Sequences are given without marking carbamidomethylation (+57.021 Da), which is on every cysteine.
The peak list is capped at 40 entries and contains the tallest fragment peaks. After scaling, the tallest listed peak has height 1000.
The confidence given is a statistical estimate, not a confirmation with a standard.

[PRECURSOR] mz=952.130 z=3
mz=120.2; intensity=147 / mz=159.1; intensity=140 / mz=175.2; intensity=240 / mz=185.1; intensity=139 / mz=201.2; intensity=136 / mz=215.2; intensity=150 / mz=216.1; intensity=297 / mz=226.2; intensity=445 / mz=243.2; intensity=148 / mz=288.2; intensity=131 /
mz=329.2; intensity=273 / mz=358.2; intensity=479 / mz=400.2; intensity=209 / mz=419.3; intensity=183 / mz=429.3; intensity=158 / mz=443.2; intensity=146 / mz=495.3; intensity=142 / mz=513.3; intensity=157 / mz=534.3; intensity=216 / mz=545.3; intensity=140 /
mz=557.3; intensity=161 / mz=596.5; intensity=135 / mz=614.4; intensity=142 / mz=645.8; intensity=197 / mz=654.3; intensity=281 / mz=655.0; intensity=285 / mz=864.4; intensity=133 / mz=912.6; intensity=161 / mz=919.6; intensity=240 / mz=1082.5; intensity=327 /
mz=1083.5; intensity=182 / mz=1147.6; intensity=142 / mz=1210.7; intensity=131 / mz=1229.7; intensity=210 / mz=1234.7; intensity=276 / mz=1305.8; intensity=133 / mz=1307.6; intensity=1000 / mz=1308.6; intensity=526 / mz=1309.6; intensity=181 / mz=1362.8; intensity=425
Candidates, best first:
  SQLALTWGTETFIVPQMSNTDDMIR: high, 99%
PTMs: none
Formula: C124H196N32O41S2
Explained intensity: 54%
Cleavages seen: 14 of 24
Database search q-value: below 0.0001
Protein's organism: Mycolicibacterium smegmatis
Annotated peaks: 120.2: imm(F), 159.1: imm(W), 175.2: y1, 216.1: b2, 288.2: y2, 329.2: b3, 400.2: b4, 419.3: y3, 429.3: b8++, 495.3: b5-H2O, 513.3: b5, 534.3: y4, 614.4: b6, 654.3: y11++, 864.4: y7, 1082.5: y9, 1083.5: y9 13C, 1210.7: y10, 1307.6: y11, 1308.6: y11 13C

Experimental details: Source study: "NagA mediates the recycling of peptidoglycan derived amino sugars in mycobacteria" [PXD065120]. The sample analysed here came from Mycolicibacterium smegmatis. The sample: material: whole cells; medium: Middlebrook 7H9; time: mid-exponential phase (OD600 0.8); genotype: wild type. The sample was digested using trypsin. The mass spectrometer was Orbitrap Fusion. Fragment m/z values are accurate only to about 0.5.